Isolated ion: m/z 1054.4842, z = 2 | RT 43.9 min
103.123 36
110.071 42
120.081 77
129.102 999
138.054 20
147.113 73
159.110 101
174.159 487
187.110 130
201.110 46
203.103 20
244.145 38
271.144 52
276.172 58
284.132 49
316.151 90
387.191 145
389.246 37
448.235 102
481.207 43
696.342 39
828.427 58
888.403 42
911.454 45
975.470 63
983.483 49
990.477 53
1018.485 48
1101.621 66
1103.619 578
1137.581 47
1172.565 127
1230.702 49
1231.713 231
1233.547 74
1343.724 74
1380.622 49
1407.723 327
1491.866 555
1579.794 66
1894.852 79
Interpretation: SVEAINNFEEM(ox)YNYQLK - high
PTMs: oxidation on M11
Molecular formula: C93H138N22O32S
Intensity explained: 35%
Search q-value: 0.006
Neutral mass: 2106.954 Da
Order not fixed by the main ion series: S1-V2, I5-N7, Y12-L16
Fragment ions:
m/z 147.113: y1
m/z 828.427: y6
m/z 975.470: y7
m/z 1233.547: y9
m/z 1380.622: y10
m/z 187.110: b2
m/z 316.151: b3
m/z 387.191: b4
m/z 129.102: y1-H2O
m/z 888.403: y14-NH3++
m/z 159.110: a2
m/z 120.081: immonium F

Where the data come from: The protein sample was treated with trypsin for digestion.